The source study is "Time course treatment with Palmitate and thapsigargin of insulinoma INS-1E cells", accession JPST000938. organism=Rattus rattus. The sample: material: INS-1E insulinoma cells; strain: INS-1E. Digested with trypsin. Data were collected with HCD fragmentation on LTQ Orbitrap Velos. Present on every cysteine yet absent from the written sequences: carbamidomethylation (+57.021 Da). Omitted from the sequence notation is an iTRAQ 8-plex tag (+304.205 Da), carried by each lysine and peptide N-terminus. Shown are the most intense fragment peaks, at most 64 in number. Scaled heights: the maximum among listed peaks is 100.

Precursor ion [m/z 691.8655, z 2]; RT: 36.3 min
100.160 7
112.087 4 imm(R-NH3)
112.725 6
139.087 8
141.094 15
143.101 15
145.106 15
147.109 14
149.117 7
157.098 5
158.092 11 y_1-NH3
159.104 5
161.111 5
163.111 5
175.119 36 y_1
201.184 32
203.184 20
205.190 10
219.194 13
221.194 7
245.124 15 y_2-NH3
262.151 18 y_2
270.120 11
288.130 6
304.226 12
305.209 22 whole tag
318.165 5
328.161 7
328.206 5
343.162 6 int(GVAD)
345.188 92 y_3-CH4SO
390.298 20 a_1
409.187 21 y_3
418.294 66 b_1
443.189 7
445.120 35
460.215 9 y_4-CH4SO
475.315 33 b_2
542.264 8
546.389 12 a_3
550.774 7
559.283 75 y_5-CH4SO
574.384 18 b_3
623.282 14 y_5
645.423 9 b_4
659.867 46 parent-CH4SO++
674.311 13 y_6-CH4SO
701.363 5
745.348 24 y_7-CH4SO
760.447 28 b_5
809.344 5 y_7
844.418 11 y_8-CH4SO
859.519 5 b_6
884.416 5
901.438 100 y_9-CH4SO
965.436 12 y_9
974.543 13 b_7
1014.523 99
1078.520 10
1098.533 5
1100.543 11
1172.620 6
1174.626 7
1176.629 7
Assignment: IGVADVDM(ox)SR, 0.99
Modifications: oxidation on M8
Molecular formula: C50[13C]7H99N16[15N]O20S
Theoretical neutral mass: 1381.7178 Da
Precursor mass error: -1.0 ppm
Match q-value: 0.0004
From protein: SPRY domain-containing protein 4 (Spryd4, Q4FZT8)
Protein positions: 102-111
Measured neutral mass: 1381.716 Da
Residues the ladder does not order: none